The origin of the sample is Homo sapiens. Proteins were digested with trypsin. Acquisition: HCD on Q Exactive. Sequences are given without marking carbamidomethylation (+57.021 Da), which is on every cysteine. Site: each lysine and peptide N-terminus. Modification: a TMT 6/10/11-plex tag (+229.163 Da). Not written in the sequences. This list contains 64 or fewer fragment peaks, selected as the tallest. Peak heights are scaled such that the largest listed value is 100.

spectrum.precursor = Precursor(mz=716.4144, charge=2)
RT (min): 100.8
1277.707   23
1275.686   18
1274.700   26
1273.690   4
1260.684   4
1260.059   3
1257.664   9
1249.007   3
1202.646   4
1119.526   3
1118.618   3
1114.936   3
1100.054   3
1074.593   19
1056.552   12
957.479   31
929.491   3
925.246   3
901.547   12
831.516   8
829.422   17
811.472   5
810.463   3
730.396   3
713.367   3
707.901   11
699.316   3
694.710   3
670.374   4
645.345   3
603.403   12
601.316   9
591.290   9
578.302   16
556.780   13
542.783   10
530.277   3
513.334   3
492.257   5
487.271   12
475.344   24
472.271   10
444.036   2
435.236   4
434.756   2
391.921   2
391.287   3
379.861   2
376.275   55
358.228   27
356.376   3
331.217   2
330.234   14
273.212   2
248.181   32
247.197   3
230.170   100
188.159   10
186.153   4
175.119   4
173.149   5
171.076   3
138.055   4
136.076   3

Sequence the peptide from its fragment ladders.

Precursor (2+) at m/z 716.4144: neutral mass 1430.814 Da.

Stepping through the y ions from the C-terminus, beginning from water plus a proton (19.018):
y1 376.275: +357.257 = K(+229.16)
y2 475.344: +99.069 = V
y3 603.403: +128.059 = Q
y5 831.516: +228.113 = perhaps D + L/I, or E + V, or M + P (order unknown)
y7 1074.593: +243.077 = perhaps D + Q, or E + N (order unknown)
Gap from the last y ion to MH+: 357.23 = Q with the terminal +229.16

For the b series, read from the N-terminus and start from a proton (1.007):
b1 358.228: +357.221 = Q with the terminal +229.16
b2 472.271: +114.043 = N
b3 601.316: +129.045 = E
b5 829.422: +228.106 = perhaps D + L/I, or E + V, or M + P (order unknown)
b6 957.479: +128.057 = Q
b7 1056.552: +99.073 = V
Whole peptide (MH+, less water) minus the last b ion: 357.26 = K(+229.16)

Partial sequence: QNE<228.106>QVK.

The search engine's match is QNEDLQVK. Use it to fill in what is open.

DL weighs 228.111, for the gap of 228.106.
Calculated mass 1430.813 Da; observed 1430.814 Da.

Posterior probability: 98%
Matched peaks: 230.170 is cleaved tag | 330.234 is a1+ | 358.228 is b1+ | 376.275 is y1+ | 472.271 is b2+ | 475.344 is y2+ | 601.316 is b3+ | 603.403 is y3+ | 699.316 is b4-NH3+ | 707.901 is precursor-NH3++ | 829.422 is b5+ | 831.516 is y5+ | 929.491 is a6+ | 957.479 is b6+ | 1056.552 is b7+ | 1074.593 is y7+